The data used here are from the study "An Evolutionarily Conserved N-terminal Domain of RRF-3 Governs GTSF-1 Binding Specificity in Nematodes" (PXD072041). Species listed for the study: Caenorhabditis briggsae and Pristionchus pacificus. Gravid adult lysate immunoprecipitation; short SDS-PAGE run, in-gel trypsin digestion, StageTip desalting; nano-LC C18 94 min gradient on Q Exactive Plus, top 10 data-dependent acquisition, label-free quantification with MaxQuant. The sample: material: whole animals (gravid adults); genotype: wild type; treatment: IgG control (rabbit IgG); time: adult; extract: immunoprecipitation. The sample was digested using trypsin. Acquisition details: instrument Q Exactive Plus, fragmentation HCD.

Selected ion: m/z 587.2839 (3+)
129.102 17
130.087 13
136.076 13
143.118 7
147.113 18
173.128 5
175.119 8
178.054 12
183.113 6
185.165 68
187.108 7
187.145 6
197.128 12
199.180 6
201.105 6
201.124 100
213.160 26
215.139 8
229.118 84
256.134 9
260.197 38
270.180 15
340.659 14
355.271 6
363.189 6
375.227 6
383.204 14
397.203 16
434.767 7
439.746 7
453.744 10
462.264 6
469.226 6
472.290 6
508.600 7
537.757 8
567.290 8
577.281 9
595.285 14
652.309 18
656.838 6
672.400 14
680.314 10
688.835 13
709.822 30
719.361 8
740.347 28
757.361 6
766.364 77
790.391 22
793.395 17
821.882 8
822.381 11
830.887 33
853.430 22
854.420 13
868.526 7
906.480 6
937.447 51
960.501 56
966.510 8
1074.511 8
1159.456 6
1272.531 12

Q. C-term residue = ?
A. Lysine (K)

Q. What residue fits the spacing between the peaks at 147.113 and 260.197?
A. The residue matching the gap of 113.084 is leucine or isoleucine (L/I), residue mass 113.084.

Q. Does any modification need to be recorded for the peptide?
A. Yes, it is modified: carbamidomethylation on C11.

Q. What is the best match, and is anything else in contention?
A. VEIDTQHPTGC(+57.02)FDLK (prob. 99%)

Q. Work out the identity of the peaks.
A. a_2 (201.124); b_2 (229.118); y_13^2 (766.364); y_8 (937.447); y_2 (260.197); y_14^2 (830.887); y_12^2 (709.822); y_1 (147.113); y_11^2 (652.309); y_1-H2O (129.102); y_1-NH3 (130.087); y_7-H2O (822.381); y_9 (1074.511); y_14-H2O^2 (821.882); y_9^2 (537.757); y_3 (375.227); y_13-H2O^2 (757.361); y_8^2 (469.226)

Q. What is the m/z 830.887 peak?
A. Ion: y_14^2. m/z: 830.887. Corresponds to the last 14 residues (EIDTQHPTGCFDLK), charge 2+.

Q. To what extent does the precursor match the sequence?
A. m/z calculated: 587.2822. Resulting error: +2.9 ppm.